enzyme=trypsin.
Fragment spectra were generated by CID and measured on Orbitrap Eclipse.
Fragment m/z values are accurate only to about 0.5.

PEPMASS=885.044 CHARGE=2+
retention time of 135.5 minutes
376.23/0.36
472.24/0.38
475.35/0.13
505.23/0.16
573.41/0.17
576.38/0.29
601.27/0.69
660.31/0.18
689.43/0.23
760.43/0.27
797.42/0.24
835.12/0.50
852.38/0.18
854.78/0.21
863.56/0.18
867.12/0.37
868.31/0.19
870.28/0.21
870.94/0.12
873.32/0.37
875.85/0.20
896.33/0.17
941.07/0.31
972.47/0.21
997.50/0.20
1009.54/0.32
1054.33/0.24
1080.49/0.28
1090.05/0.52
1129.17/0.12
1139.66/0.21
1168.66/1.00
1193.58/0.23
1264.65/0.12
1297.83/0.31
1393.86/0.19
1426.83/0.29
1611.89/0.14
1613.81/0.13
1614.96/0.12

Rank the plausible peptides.
[+229.1629]-LEEPVVLALAEK[+229.1629] [0.99]

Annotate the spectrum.
376.23 (y1), 505.23 (y2), 576.38 (y3), 689.43 (y4), 760.43 (y5), 873.32 (y6), 972.47 (y7), 1168.66 (y9), 1297.83 (y10), 1426.83 (y11), 472.24 (b2), 601.27 (b3), 797.42 (b5), 896.33 (b6), 1009.54 (b7), 1080.49 (b8), 1193.58 (b9), 1264.65 (b10), 1393.86 (b11), 573.41 (a3), 875.85 (prec-H2O 2+)

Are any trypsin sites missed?
Zero.

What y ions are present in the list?
y1, y2, y3, y4, y5, y6, y7, y9, y10 and y11.

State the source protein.
Aldo-keto reductase family 1 member A1 (Akr1a1, Q9JII6), residues 229 to 240.

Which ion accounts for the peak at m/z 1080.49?
The peak at m/z 1080.49 is assigned to b8, which represents the first 8 residues (LEEPVVLA), charge 1+.